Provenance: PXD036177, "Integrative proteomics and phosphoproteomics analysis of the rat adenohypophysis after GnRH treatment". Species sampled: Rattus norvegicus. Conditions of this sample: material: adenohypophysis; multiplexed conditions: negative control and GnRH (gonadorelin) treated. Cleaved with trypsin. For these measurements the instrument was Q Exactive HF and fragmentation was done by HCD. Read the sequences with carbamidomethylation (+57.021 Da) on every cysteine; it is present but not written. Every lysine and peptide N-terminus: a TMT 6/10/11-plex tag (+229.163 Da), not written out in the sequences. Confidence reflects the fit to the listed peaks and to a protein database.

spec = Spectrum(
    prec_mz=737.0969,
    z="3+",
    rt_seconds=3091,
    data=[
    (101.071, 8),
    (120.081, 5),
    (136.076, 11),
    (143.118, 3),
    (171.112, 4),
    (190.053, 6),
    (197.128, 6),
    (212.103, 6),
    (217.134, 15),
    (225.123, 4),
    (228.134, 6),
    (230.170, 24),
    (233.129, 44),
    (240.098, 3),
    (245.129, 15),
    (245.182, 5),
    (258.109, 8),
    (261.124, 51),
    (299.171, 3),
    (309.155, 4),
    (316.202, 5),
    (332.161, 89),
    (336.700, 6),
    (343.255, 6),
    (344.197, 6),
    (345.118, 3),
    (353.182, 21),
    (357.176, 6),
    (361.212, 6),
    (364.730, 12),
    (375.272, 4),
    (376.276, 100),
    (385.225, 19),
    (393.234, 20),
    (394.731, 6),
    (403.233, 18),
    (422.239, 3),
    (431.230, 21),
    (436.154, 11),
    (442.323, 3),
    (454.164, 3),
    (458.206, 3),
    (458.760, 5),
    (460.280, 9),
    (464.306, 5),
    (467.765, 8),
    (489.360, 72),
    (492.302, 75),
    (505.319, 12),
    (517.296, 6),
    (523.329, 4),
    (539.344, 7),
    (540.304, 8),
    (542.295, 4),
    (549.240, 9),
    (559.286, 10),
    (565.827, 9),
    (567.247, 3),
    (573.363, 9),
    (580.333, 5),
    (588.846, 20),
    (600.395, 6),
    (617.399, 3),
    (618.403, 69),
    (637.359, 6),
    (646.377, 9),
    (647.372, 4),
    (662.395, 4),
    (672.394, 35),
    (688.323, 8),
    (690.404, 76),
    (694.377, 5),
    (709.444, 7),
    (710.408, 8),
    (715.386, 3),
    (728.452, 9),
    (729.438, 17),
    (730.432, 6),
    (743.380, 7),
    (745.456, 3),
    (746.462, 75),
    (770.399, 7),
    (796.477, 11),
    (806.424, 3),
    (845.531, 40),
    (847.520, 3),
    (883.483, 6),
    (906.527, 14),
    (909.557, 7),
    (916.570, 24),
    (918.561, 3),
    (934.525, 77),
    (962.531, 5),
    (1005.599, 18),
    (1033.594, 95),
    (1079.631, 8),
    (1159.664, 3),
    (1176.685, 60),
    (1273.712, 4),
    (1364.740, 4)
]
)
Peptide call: YVPTPFVPYAVQELK
How sure: 0.99
Mods: only the fixed ones | Formula: C102[13C]8H167N19[15N]2O26 | Calculated mass: 2208.2600 Da | Species: Rattus norvegicus | Measured neutral mass: 2208.269 Da
Annotated peaks: 376.276 -> y1+ +K, 489.360 -> y2+ +L, 245.182 -> y2++, 618.403 -> y3+ +E, 746.462 -> y4+ +Q, 845.531 -> y5+ +V, 916.570 -> y6+ +A, 1079.631 -> y7+ +Y, 1176.685 -> y8+ +P, 588.846 -> y8++, 393.234 -> b1+ +Y, 492.302 -> b2+ +V, 690.404 -> b4+ +PT, 934.525 -> b6+ +PF, 1033.594 -> b7+ +V, 1364.740 -> b10+ +PYA, 600.395 -> y3-H2O+, 728.452 -> y4-H2O+, 729.438 -> y4-NH3+, 364.730 -> y4-H2O++, 1159.664 -> y8-NH3+, 580.333 -> y8-NH3++, 672.394 -> b4-H2O+, 464.306 -> a2+, 906.527 -> a6+, 1005.599 -> a7+, 143.118 -> AV-CO internal, 171.112 -> AV internal, 197.128 -> VP internal, 217.134 -> PF-CO internal, 228.134 -> VQ internal, 233.129 -> PY-CO internal, 240.098 -> QE-H2O internal, 245.129 -> PF internal, 258.109 -> QE internal, 261.124 -> PY internal, 299.171 -> AVQ internal, 332.161 -> PYA internal, 344.197 -> PFV internal, 357.176 -> VQE internal, 431.230 -> VPYA internal, 542.295 -> PTPFV internal, 559.286 -> PYAVQ internal, 101.071 -> imm Q, 120.081 -> imm F, 136.076 -> imm Y, 230.170 -> intact tag